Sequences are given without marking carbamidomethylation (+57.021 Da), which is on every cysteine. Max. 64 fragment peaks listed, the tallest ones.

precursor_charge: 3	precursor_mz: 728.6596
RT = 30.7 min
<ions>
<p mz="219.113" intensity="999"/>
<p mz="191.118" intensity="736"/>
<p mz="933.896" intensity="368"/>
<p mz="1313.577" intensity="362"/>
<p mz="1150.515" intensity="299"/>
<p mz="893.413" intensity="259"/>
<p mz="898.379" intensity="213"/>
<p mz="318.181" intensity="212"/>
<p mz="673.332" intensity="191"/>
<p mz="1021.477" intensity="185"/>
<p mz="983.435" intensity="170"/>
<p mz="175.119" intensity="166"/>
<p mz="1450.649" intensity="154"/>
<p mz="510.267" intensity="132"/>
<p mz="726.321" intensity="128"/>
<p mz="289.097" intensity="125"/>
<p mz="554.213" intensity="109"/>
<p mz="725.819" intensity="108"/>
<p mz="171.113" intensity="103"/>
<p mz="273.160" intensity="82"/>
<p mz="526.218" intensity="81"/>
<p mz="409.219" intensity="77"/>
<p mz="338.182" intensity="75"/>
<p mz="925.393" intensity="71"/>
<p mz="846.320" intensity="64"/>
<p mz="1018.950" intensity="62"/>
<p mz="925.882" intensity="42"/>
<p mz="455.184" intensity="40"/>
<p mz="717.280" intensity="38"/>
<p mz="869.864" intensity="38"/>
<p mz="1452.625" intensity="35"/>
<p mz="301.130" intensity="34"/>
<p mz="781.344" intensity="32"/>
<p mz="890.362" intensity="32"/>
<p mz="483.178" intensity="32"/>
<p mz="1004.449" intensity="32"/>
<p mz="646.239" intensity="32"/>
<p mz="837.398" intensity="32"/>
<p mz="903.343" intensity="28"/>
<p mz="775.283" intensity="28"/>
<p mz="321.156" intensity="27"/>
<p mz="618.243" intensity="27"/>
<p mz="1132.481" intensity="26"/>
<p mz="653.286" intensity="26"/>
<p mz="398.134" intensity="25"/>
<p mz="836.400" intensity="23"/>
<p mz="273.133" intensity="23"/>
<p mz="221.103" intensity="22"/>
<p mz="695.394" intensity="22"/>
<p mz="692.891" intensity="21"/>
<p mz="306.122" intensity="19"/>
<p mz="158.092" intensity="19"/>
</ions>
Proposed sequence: FAVAGCQHYEQGYYTAYR (almost certain)
Molecular formula: C99H134N26O29S; Mass error: +1.8 ppm; Intensity explained: 87%; Bonds covered: 16 of 17; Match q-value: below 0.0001; Protein: Alkaline phosphatase (CCNA_01636, A0A0H3C7W8); Residues: 157-174; Precursor neutral mass: 2182.957 Da
Labelled peaks: y1-17 at 158.09, internal AV at 171.11, y1 at 175.12, a2 at 191.12, b2 at 219.11, internal HY-28 at 273.13, internal CQ at 289.10, internal HY at 301.13, b3 at 318.18, y2-17 at 321.16, y2 at 338.18, y3 at 409.22, internal GCQH at 483.18, y4 at 510.27, y5 at 673.33, y11^2 at 725.82, y11^2 13C at 726.32, y12-17^2 at 781.34, y6 at 836.40, y13^2 at 869.86, y7 at 893.41, y14^2 at 898.38, y15-17^2 at 925.39, y15^2 at 933.90, y16^2 at 983.44, y8-17 at 1004.45, y17^2 at 1018.95, y8 at 1021.48, y9 at 1150.52, y10 at 1313.58, y11 at 1450.65

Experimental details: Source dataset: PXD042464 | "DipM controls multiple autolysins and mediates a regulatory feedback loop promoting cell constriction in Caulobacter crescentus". Sample: Caulobacter vibrioides. Experimental condition: strain: NA1000 derivative; material: cells; extract: anti-FLAG co-immunoprecipitation after formaldehyde crosslinking. The peptides come from proteins digested with trypsin. Mass spectrometer: Q Exactive Plus. Fragmentation method: HCD.